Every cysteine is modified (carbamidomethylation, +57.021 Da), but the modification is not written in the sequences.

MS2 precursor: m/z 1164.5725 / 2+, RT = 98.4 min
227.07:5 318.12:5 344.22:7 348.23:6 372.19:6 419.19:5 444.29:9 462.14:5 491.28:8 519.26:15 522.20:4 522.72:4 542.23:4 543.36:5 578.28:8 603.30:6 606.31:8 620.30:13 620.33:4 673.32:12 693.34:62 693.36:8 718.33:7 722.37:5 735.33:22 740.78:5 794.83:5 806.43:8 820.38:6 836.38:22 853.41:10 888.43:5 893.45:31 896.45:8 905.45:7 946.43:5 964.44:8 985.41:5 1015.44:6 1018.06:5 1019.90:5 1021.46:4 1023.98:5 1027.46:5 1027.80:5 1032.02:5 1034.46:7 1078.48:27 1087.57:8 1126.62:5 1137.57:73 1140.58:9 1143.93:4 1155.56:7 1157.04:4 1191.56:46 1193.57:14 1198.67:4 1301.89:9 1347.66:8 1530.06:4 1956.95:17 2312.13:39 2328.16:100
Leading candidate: [Gln->pyro-Glu]-QFLFTDTQNLPFSLSDGSTVK (prob. 0.99)
Formula: C106H158N24O35 | Error: -0.7 ppm | Explained intensity: 51% | Bond coverage: 13 of 20
Ions assigned: 372.19 [b3]; 491.28 [y5]; 519.26 [b4]; 606.31 [y6]; 620.30 [b5]; 693.34 [y7]; 735.33 [b6]; 806.43 [y8]; 836.38 [b7]; 893.45 [y9]; 896.45 [y17-H2O 2+]; 905.45 [y17 2+]; 946.43 [b8-H2O]; 964.44 [b8]; 1078.48 [b9]; 1137.57 [y11]; 1155.56 [precursor-H2O 2+]; 1191.56 [b10]; 1347.66 [y13-NH3]; 1956.95 [y18]

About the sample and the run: For digestion, trypsin was used. Acquired on timsTOF Pro.